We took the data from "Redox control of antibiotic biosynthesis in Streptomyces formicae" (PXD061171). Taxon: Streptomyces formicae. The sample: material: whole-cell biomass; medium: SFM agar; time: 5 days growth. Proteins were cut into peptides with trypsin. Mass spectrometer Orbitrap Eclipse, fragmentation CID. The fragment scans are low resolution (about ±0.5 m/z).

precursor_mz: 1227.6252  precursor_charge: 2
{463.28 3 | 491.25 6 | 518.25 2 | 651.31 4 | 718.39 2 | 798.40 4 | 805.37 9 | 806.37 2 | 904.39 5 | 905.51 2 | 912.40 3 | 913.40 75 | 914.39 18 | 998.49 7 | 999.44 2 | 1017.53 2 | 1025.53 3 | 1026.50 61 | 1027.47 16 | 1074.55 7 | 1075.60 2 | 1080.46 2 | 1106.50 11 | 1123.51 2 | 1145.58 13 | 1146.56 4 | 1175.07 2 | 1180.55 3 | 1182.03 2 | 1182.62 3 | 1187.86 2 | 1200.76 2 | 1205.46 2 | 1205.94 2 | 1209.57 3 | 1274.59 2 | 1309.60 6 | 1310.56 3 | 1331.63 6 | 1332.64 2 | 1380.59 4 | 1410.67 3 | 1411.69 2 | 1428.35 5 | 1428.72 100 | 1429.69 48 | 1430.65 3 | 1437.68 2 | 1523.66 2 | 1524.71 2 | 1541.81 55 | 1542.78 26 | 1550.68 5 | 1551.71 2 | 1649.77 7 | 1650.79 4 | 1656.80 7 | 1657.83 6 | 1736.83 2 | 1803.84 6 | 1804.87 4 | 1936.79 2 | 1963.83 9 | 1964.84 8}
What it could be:
1) (tmtpro)-WC(cam)FDIPGEAGLVSAEETLR: 90%
PTMs: a TMTpro tag on the N-terminus and carbamidomethylation on C2 | Formula: C103[13C]7H169N25[15N]2O34S | Mass error: +5.6 ppm | Explained intensity: 93% | Backbone bonds with an ion: 14 of 18 | Order taken from the database: A14-E15, E16-R19
Assigned peaks: 518.25 (y4); 718.39 (y6); 805.37 (y7); 904.39 (y8); 1017.53 (y9); 1074.55 (y10); 1145.58 (y11); 1274.59 (y12); 1331.63 (y13); 1428.72 (y14); 1541.81 (y15); 1656.80 (y16); 1803.84 (y17); 1963.83 (y18); 491.25 (b1); 651.31 (b2); 798.40 (b3); 913.40 (b4); 1026.50 (b5); 1123.51 (b6); 1180.55 (b7); 1309.60 (b8); 1380.59 (b9); 1437.68 (b10); 1550.68 (b11); 1649.77 (b12); 1736.83 (b13); 1410.67 (y14-18); 1106.50 (b6-17); 463.28 (a1); 998.49 (a5); 806.37 (y7 isotope); 905.51 (y8 isotope); 914.39 (b4 isotope); 1027.47 (b5 isotope); 1075.60 (y10 isotope); 1146.56 (y11 isotope); 1310.56 (b8 isotope); 1332.64 (y13 isotope); 1429.69 (y14 isotope); 1542.78 (y15 isotope); 1551.71 (b11 isotope); 1650.79 (b12 isotope); 1657.83 (y16 isotope); 1804.87 (y17 isotope); 1964.84 (y18 isotope)